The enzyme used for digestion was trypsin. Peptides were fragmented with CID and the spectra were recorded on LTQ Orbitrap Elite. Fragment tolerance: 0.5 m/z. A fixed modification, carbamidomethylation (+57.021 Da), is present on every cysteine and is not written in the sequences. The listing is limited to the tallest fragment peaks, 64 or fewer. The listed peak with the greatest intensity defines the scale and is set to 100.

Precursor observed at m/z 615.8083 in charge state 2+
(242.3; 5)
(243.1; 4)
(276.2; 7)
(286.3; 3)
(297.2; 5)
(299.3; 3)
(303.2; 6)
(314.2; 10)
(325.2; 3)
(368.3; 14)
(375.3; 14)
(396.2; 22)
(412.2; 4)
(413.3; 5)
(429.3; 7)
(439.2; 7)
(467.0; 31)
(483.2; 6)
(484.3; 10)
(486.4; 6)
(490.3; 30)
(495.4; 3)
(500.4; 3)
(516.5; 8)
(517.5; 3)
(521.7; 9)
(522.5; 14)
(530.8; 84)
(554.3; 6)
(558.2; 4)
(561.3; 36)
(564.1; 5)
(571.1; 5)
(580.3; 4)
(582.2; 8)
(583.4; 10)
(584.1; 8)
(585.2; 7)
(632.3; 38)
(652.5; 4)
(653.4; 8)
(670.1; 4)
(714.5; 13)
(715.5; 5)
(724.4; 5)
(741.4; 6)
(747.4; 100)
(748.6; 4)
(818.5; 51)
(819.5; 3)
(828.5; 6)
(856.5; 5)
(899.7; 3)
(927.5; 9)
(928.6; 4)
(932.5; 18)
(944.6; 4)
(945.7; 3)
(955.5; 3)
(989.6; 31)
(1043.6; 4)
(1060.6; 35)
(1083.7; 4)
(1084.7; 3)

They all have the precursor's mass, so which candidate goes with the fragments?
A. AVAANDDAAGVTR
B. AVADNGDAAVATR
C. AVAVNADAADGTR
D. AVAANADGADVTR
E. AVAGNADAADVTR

Answer: E (AVAGNADAADVTR). Matching the b and y ions to the spectrum gives 10 for A, 10 for B, 8 for C, 14 for D and 22 for E.

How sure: 99%
Peak assignments:
242.3  b3
276.2  y2
299.3  b4
375.3  y3
396.2  b5-NH3
413.3  b5
467.0  y9^2
484.3  b6
490.3  y4
495.4  y10^2
521.7  y11-H2O^2
530.8  y11^2
561.3  y5
580.3  y12^2
632.3  y6
653.4  b8-NH3
724.4  b9-NH3
741.4  b9
747.4  y7
748.6  y7 isotope
818.5  y8
819.5  y8 isotope
828.5  a10
856.5  b10
927.5  a11
932.5  y9
955.5  b11
989.6  y10
1043.6  y11-NH3
1060.6  y11